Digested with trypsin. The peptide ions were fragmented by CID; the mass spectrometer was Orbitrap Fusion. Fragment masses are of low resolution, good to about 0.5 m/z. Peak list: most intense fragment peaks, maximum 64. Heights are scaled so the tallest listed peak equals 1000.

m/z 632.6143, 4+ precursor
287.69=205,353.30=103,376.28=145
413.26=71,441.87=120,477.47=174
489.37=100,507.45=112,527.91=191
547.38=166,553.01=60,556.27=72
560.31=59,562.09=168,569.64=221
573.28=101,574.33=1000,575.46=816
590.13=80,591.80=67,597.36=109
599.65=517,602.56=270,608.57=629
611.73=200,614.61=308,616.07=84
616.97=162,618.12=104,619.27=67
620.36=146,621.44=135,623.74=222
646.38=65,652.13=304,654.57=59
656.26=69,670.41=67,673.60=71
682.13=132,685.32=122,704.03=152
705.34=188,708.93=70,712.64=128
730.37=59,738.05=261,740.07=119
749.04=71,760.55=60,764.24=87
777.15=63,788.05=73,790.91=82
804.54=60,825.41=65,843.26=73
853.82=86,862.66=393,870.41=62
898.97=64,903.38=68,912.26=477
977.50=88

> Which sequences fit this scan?
[+229.1629]-ASPNLIGATGANSLGK[+42.0106]VMPTK[+229.1629]
ID confidence: high

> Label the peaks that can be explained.
y3^2 at 287.69; y4^2 at 353.30; y1 at 376.28; y2 at 477.47; b10-18^2 at 547.38; y3 at 574.33; b11^2 at 591.80; y10^2 at 673.60; y4 at 705.34; y11^2 at 708.93; b14-18^2 at 740.07; b14^2 at 749.04; y13^2 at 788.05; y5 at 804.54; b6 at 825.41; b16^2 at 862.66; b17^2 at 912.26; b18^2 at 977.50